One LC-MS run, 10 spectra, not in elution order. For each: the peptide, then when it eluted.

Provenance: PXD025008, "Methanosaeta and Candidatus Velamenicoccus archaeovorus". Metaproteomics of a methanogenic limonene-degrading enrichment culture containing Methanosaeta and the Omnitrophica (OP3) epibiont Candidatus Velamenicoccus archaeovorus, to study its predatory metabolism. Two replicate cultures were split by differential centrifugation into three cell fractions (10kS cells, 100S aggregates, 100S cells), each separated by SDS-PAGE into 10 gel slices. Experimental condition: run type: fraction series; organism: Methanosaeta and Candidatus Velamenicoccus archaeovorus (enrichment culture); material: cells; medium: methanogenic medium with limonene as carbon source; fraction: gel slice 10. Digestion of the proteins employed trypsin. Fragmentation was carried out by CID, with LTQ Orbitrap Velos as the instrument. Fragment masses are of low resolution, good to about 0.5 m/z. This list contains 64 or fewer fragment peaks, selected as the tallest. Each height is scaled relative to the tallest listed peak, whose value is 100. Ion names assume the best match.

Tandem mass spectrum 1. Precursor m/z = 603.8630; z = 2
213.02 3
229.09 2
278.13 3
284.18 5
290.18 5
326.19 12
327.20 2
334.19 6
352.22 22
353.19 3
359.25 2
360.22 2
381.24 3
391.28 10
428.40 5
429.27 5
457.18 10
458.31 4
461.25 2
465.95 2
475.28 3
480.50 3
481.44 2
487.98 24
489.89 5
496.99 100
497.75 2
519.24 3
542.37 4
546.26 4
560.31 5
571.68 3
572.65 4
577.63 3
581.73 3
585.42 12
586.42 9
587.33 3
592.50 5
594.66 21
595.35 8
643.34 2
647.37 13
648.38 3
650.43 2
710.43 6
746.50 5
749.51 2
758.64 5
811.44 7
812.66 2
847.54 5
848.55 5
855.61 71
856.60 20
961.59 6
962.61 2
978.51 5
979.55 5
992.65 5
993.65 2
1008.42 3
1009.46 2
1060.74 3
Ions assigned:
  359.25 y3 +IVK
  758.64 y7
  855.61 y8 +P
  992.65 y9 +H
  496.99 y9(2+)
  352.22 b3 +TIH
  650.43 b6 +PSN
  749.51 b7 +V
  961.59 b9 +VI
  1060.74 b10 +V
  487.98 y9-18(2+)
  334.19 b3-18
  594.66 precursor-18(2+)
  353.19 b3 isotope
  856.60 y8 isotope
  962.61 b9 isotope
  993.65 y9 isotope
Best candidate: TIHPSNVVIVK
How sure: 99%
Eluted at 24.8 min

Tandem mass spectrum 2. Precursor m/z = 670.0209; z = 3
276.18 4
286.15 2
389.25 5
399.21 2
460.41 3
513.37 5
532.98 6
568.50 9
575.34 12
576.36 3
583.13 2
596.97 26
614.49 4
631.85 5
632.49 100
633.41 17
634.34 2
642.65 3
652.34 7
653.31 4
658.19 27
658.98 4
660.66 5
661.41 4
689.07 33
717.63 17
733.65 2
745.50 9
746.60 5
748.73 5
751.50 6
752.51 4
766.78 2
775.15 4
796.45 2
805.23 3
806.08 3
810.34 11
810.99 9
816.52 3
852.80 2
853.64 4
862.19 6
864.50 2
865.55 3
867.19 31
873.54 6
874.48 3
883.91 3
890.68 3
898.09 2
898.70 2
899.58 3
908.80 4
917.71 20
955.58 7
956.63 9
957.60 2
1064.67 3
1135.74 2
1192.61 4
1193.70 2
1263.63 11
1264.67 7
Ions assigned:
  276.18 y2 +TR
  389.25 y3 +I
  460.41 y4 +A
  575.34 y5 +D
  745.50 y7 +LG
  816.52 y8 +A
  873.54 y9 +G
  862.19 y17(2+)
  286.15 b2 +VW
  399.21 b3 +I
  513.37 b4 +N
  1064.67 b9
  532.98 b9(2+)
  1135.74 b10 +A
  568.50 b10(2+)
  1192.61 b11 +G
  596.97 b11(2+)
  1263.63 b12 +A
  689.07 b13(2+) +L
  717.63 b14(2+) +G
  810.34 b16(2+) +DA
  867.19 b17(2+) +I
  917.71 b18(2+) +T
  632.49 b12(2+) or y6
  576.36 y5 isotope
  746.60 y7 isotope
  874.48 y9 isotope
  1193.70 b11 isotope
  1264.67 b12 isotope
Best candidate: VWINPDPELAGALGDAITR
How sure: 99%
Eluted at 72.2 min

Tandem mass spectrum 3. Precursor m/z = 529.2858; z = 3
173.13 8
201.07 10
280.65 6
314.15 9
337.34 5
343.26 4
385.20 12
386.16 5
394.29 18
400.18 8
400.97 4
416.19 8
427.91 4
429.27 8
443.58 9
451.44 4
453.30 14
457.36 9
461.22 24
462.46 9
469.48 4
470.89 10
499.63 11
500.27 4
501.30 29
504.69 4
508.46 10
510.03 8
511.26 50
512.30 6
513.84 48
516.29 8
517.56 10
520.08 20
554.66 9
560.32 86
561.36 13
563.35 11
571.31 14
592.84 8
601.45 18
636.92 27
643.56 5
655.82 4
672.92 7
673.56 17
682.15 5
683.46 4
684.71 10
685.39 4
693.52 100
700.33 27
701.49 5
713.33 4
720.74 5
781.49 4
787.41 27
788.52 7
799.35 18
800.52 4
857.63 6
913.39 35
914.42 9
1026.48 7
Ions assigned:
  461.22 y4
  560.32 y5 +V
  280.65 y5(2+)
  337.34 y6(2+) +I
  787.41 y7 +N
  394.29 y7(2+)
  443.58 y8(2+) +V
  508.46 y9(2+) +E
  601.45 y11(2+) +GE
  636.92 y12(2+) +A
  693.52 y13(2+) +L
  201.07 b2 +SL
  314.15 b3 +L
  385.20 b4 +A
  571.31 b6 +GE
  700.33 b7 +E
  799.35 b8 +V
  400.18 b8(2+)
  913.39 b9 +N
  457.36 b9(2+)
  1026.48 b10 +I
  513.84 b10(2+)
  563.35 b11(2+) +V
  655.82 b13(2+) +NA
  781.49 b8-18
  173.13 a2
  561.36 y5 isotope
  701.49 b7 isotope
  788.52 y7 isotope
  800.52 b8 isotope
  914.42 b9 isotope
Best candidate: SLLAGEEVNIVNAEK
How sure: 99%
Eluted at 49.3 min

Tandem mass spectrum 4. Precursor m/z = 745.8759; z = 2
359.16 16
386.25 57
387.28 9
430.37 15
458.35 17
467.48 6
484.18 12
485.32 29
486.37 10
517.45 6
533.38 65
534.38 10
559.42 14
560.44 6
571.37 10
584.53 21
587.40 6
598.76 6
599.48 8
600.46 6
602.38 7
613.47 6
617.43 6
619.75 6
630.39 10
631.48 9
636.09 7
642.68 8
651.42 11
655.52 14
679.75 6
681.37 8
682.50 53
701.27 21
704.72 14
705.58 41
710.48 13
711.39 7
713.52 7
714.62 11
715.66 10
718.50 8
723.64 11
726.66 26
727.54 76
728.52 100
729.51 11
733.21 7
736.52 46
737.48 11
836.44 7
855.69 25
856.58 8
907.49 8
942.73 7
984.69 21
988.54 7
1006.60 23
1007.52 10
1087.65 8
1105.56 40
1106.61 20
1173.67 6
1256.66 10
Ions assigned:
  386.25 y4
  485.32 y5 +V
  584.53 y6 +V
  655.52 y7 +A
  726.66 y8 +A
  855.69 y9 +E
  984.69 y10 +E
  836.44 b8
  907.49 b9 +A
  1006.60 b10 +V
  1105.56 b11 +V
  467.48 y5-18
  988.54 b10-18
  1087.65 b11-18
  1256.66 y13 or b13-17
  736.52 precursor-18(2+)
  387.28 y4 isotope
  486.37 y5 isotope
  856.58 y9 isotope
  1007.52 b10 isotope
  1106.61 b11 isotope
Best candidate: YAGSQEEAAVVPAAK
How sure: 99%
Eluted at 27.7 min

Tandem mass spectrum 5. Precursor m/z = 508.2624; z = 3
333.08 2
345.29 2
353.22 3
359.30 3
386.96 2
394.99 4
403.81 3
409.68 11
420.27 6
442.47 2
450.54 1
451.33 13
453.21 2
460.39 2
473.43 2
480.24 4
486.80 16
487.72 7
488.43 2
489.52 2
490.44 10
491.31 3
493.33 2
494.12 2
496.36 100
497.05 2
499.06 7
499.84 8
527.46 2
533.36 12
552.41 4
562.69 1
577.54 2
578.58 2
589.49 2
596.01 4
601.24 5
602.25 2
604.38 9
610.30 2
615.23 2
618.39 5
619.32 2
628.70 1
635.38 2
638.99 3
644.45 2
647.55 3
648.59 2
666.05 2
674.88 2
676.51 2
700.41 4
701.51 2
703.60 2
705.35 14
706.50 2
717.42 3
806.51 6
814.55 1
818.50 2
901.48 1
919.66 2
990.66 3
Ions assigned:
  420.27 y4
  533.36 y5 +L
  604.38 y6 +A
  705.35 y7 +T
  353.22 y7(2+)
  806.51 y8 +T
  403.81 y8(2+)
  618.39 b6
  717.42 b7 +V
  359.30 b7(2+)
  818.50 b8 +T
  409.68 b8(2+)
  990.66 b10 +TA
  552.41 b11(2+) +L
  596.01 b12(2+) +S
  700.41 b7-17
  451.33 b9-18(2+)
  486.80 b10-18(2+)
  619.32 b6 isotope
  701.51 b7-17 isotope
  706.50 y7 isotope
Best candidate: VGEFANVTTALSDAK
How sure: 99%
Eluted at 51.8 min

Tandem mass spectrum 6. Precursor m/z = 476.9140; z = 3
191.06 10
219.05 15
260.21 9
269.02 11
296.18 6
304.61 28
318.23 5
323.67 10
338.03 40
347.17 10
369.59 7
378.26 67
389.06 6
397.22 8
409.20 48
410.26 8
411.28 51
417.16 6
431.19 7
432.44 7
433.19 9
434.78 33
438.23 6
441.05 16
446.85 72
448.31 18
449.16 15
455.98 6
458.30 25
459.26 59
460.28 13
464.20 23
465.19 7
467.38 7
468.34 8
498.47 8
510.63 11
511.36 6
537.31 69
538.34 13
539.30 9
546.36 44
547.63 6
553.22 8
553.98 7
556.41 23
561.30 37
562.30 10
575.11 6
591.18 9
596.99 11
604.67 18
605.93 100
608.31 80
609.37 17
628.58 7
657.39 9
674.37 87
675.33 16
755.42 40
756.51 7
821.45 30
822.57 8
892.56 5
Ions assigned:
  409.20 y3 +AYR
  537.31 y4 +Q
  608.31 y5 +A
  755.42 y6 +F
  378.26 y6(2+)
  434.78 y7(2+) +I
  556.41 y9(2+) +DQ
  605.93 y10(2+) +V
  219.05 b2 +AF
  318.23 b3 +V
  433.19 b4 +D
  561.30 b5 +Q
  674.37 b6 +I
  821.45 b7 +F
  411.28 b7(2+)
  892.56 b8 +A
  446.85 b8(2+)
  546.36 b10(2+) +QA
  596.99 y10-18(2+)
  657.39 b6-17
  191.06 a2
  338.03 b6(2+) or y2
  410.26 y3 isotope
  538.34 y4 isotope
  562.30 b5 isotope
  609.37 y5 isotope
  675.33 b6 isotope
  756.51 y6 isotope
  822.57 b7 isotope
Best candidate: AFVDQIFAQAYR
How sure: 99%
Eluted at 67.8 min

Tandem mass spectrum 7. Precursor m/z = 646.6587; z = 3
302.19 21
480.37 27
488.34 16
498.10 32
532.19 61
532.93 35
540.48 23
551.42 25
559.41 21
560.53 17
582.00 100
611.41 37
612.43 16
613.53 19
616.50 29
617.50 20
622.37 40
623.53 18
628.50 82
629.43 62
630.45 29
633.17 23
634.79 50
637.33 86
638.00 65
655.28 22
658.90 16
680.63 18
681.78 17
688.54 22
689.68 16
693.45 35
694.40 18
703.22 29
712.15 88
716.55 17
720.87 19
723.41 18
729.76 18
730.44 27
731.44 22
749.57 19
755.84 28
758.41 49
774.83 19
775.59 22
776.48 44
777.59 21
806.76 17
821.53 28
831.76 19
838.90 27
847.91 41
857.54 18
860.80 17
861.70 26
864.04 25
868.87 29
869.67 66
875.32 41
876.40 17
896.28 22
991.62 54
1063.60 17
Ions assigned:
  480.37 y4
  551.42 y5 +A
  622.37 y6 +A
  693.45 y7 +A
  821.53 y8 +Q
  1063.60 y11 +GNA
  532.19 y11(2+)
  582.00 y12(2+) +V
  712.15 y14(2+) +LF
  869.67 y17(2+) +SDI
  776.48 b7
  559.41 b11(2+)
  658.90 b13(2+) +QA
  611.41 b6-18
  857.54 b8-18
  749.57 b16-18(2+)
  488.34 a5
  758.41 b16(2+) or b7-18
  612.43 b6-18 isotope
  777.59 b7 isotope
Best candidate: EASDILFVGNAQAAAGFEK
How sure: 99%
Eluted at 61.9 min

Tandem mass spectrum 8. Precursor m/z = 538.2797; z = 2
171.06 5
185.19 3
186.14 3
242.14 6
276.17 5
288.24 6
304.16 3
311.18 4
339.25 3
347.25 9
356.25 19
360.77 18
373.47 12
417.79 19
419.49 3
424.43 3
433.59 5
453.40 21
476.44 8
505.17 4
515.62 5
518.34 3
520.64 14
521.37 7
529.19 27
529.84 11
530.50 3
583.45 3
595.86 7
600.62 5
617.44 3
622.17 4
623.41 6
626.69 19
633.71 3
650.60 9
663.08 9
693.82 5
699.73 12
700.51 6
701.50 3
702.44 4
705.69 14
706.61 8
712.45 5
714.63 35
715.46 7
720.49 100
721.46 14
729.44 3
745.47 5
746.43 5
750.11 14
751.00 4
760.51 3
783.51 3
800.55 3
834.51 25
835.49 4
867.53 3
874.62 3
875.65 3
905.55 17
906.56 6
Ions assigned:
  276.17 y2 +TR
  347.25 y3 +A
  476.44 y4 +E
  623.41 y5 +F
  720.49 y6 +P
  360.77 y6(2+)
  834.51 y7 +N
  417.79 y7(2+)
  905.55 y8 +A
  356.25 b4
  729.44 b7 +PFE
  800.55 b8 +A
  702.44 y6-18
  339.25 b4-17
  583.45 b6-17
  712.45 b7-17
  783.51 b8-17
  453.40 b5 or y8(2+)
  529.19 precursor-18(2+)
  721.46 y6 isotope
  835.49 y7 isotope
  906.56 y8 isotope
Best candidate: GLANPFEATR
How sure: 99%
Eluted at 42.0 min

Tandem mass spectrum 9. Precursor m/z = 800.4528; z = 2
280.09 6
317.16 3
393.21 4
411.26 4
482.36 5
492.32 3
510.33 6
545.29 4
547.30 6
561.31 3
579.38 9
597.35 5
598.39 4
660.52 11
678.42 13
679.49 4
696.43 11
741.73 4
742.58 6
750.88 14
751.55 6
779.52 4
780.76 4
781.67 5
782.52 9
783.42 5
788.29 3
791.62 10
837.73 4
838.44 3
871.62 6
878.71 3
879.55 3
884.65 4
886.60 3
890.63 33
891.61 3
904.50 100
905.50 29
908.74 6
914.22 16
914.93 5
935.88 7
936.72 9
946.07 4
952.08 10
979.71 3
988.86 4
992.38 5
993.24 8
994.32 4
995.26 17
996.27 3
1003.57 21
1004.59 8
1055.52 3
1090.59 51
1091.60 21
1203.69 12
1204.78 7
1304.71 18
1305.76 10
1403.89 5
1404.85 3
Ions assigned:
  317.16 y3 +GLK
  545.29 y5 +LD
  660.52 y6 +D
  904.50 y8 +PF
  1003.57 y9 +V
  1090.59 y10 +S
  1203.69 y11 +L
  1304.71 y12 +T
  1403.89 y13 +V
  750.88 y14(2+) +P
  510.33 b5
  597.35 b6 +S
  696.43 b7 +V
  1055.52 b10 +PFD
  492.32 b5-18
  579.38 b6-18
  678.42 b7-18
  482.36 a5
  791.62 precursor-18(2+)
  679.49 b7-18 isotope
  905.50 y8 isotope
  1004.59 y9 isotope
  1091.60 y10 isotope
  1204.78 y11 isotope
  1305.76 y12 isotope
  1404.85 y13 isotope
Best candidate: VPVTLSVPFDLDGLK
How sure: 99%
Eluted at 73.3 min

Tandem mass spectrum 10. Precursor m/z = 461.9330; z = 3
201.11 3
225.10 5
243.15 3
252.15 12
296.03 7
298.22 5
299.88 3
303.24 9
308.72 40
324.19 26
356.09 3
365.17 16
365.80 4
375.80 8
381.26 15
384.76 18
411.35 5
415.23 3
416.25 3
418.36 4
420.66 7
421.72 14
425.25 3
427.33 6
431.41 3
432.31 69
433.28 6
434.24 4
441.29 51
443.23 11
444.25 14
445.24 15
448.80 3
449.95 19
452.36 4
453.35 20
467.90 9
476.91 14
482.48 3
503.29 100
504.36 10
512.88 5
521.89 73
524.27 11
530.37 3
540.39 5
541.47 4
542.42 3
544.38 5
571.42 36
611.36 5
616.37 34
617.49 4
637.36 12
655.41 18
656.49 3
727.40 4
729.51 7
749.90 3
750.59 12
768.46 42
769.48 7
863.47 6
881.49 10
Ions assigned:
  303.24 y2 +QR
  432.31 y3 +E
  503.29 y4 +A
  252.15 y4(2+)
  616.37 y5 +I
  308.72 y5(2+)
  729.51 y6 +L
  365.17 y6(2+)
  421.72 y7(2+) +L
  521.89 y9(2+) +EA
  571.42 y10(2+) +V
  243.15 b2 +EL
  655.41 b6
  768.46 b7 +L
  384.76 b7(2+)
  881.49 b8 +I
  441.29 b8(2+)
  476.91 b9(2+) +A
  415.23 y3-17
  324.19 b3-18
  453.35 b4-18
  524.27 b5-18
  637.36 b6-18
  467.90 b9-18(2+)
  443.23 a4
  433.28 y3 isotope
  504.36 y4 isotope
  617.49 y5 isotope
  656.49 b6 isotope
  769.48 b7 isotope
Best candidate: ELVEALLIAEQR
How sure: 99%
Eluted at 64.5 min